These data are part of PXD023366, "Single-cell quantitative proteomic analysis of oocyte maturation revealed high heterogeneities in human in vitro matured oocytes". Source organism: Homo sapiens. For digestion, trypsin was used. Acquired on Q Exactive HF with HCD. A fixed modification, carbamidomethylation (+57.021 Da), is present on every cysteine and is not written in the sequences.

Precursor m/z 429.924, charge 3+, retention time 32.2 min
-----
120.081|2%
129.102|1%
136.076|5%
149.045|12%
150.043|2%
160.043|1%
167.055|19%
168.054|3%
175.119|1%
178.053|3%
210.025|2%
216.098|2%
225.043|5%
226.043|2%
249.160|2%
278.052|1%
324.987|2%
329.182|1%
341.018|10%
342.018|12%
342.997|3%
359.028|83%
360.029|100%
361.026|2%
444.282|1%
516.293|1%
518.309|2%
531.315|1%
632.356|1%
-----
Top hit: ISQILTTSPSLK
Probability: 90%
Mods: none; Calculated mass: 1286.7446 Da; Bonds covered: 4 of 11; From protein: NACHT, LRR and PYD domains-containing protein 5 (NLRP5, P59047)
Peak labels:
y1-H2O 129.10
b3 329.18
y4 444.28
y5 531.32
y6 632.36